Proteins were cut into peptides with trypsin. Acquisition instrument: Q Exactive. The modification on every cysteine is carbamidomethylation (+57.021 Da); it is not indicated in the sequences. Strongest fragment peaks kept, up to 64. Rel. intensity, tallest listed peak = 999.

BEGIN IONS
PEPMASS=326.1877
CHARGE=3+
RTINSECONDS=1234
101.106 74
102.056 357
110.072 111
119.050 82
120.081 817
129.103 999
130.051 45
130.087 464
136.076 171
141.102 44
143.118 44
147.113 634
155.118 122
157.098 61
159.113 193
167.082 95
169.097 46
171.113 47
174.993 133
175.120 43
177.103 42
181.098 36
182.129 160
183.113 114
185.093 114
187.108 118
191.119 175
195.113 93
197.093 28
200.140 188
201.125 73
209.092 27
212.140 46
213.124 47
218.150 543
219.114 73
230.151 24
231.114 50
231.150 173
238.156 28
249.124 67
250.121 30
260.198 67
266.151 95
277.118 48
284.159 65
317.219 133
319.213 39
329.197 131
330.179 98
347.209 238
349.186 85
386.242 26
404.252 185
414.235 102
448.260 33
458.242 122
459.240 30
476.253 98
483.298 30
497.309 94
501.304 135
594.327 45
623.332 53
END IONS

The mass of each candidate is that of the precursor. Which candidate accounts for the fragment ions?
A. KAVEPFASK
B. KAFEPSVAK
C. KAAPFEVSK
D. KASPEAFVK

Chosen: B (KAFEPSVAK). Count of matched b and y ions: 2 for A, 9 for B, 2 for C and 2 for D.

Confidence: 0.99
Fragment ions: y1-H2O at 129.10; Imm-F at 120.08; y1 at 147.11; y2 at 218.15; y1-NH3 at 130.09; Imm-E at 102.06; b3 at 347.21; y3++ at 159.11; b2 at 200.14; y4 at 404.25; int(AF-CO) at 191.12; b2-H2O at 182.13; y5 at 501.30; y3 at 317.22; b3-H2O at 329.20; b4-H2O at 458.24; int(SV) at 187.11; int(PS) at 185.09; b2-NH3 at 183.11; b4 at 476.25; b3-NH3 at 330.18; int(PSV-H2O) at 266.15; int(PS-H2O) at 167.08; a1 at 101.11; int(AF) at 219.11; y2-NH3 at 201.13; int(FE-CO) at 249.12; int(PSV) at 284.16; int(PS-CO) at 157.10; int(FE) at 277.12; int(VA) at 171.11; int(SV-H2O) at 169.10; int(VA-CO) at 143.12; a3 at 319.21; a4 at 448.26; y5-H2O at 483.30; y4-H2O at 386.24